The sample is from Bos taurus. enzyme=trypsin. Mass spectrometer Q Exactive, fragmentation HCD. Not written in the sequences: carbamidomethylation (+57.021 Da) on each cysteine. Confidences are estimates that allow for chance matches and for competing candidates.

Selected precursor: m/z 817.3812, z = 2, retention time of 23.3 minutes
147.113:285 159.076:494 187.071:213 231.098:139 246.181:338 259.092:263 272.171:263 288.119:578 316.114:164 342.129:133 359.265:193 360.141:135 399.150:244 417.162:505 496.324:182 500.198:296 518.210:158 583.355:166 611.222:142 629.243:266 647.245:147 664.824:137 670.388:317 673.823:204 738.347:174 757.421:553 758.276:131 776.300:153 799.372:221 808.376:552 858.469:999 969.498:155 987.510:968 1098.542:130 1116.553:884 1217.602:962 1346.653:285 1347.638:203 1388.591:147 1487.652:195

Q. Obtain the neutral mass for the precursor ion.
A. Applying (m/z − 1.00728) × 2 yields 1632.748 Da.

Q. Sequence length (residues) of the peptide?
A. The peptide is 15 residues long.

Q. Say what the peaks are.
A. 147.113 (y1), 159.076 (b2), 187.071 (GE internal), 231.098 (ET internal), 246.181 (y2), 259.092 (EE internal), 288.119 (b3), 316.114 (GEE internal), 342.129 (EET-H2O internal), 359.265 (y3), 360.141 (EET internal), 399.150 (b4-H2O), 417.162 (b4), 496.324 (y4), 500.198 (b5-H2O), 518.210 (b5), 583.355 (y5), 629.243 (b6-H2O), 647.245 (b6), 664.824 (y12-H2O(2+)), 670.388 (y6), 673.823 (y12(2+)), 738.347 (y13(2+)), 757.421 (y7), 776.300 (b7), 808.376 (prec-H2O(2+)), 858.469 (y8), 969.498 (y9-H2O), 987.510 (y9), 1098.542 (y10-H2O), 1116.553 (y10), 1217.602 (y11), 1346.653 (y12), 1388.591 (b13), 1487.652 (b14)

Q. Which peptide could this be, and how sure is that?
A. TGEETEETSSSHLVK, high, 99%

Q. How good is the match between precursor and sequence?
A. Against the calculated m/z of 817.3812, the error is 0.0 ppm.

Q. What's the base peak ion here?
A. At m/z 858.469 the ion is y8, which denotes the last 8 residues (TSSSHLVK), charge 1+.

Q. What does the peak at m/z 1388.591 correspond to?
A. It is b13 at m/z 1388.591: the first 13 residues (TGEETEETSSSHL), charge 1+.

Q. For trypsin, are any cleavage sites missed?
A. It has none.